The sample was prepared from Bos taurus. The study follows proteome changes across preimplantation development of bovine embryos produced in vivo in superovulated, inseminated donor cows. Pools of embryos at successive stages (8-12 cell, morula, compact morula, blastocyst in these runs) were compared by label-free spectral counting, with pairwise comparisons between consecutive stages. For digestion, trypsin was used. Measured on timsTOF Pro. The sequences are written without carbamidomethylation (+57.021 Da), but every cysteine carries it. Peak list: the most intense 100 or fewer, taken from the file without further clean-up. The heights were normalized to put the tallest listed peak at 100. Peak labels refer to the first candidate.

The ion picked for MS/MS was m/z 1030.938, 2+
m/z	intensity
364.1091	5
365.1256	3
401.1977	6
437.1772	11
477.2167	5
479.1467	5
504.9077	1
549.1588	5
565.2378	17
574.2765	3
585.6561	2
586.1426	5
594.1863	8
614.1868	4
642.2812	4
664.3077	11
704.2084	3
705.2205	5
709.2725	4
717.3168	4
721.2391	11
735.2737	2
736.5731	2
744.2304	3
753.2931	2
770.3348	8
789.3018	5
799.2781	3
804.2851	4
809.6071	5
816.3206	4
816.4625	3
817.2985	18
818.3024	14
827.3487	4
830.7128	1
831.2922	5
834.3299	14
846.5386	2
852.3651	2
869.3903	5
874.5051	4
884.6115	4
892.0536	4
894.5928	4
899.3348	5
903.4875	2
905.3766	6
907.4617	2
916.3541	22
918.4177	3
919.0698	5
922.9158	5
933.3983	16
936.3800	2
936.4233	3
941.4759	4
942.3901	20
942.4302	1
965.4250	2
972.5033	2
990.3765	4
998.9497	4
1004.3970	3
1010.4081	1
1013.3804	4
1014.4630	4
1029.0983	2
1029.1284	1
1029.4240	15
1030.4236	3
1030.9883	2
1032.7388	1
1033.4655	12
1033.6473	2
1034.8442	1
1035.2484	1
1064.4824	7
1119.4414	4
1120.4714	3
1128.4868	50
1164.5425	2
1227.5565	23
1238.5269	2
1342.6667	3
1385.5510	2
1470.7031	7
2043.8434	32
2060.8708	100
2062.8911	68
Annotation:
  437.1772 y3
  565.2378 y4
  664.3077 y5
  942.3901 y7
  1128.4868 y9
  1227.5565 y10
  922.9158 y15^2
  364.1091 b3
  479.1467 b4
  721.2391 b6
  834.3299 b7
  933.3983 b8
  965.4250 y8-CH4SO
  704.2084 b6-NH3
  816.3206 b7-H2O
  817.2985 b7-NH3
  916.3541 b8-NH3
  1014.4630 b9-H2O
  998.9497 precursor-CH4SO^2
  2060.8708 precursor
  818.3024 b7-NH3+i
First choice: TDM(+15.99)DNQIVVSDYVQM(+15.99)DR
Match probability: 99%
Modifications: oxidation on M3 and oxidation on M15; Elemental formula: C83H133N23O34S2; Calculated mass: 2059.8827 Da; Share of listed intensity explained: 51%; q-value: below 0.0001; Protein: T-complex protein 1 subunit delta (CCT4, Q2T9X2); Position in protein: 261-277; Species: Bos taurus; Measured neutral mass: 2059.861 Da; Order not fixed by the main ion series: T1-D2, N5-Q6, V9-S10, D11-Y12, M15-R17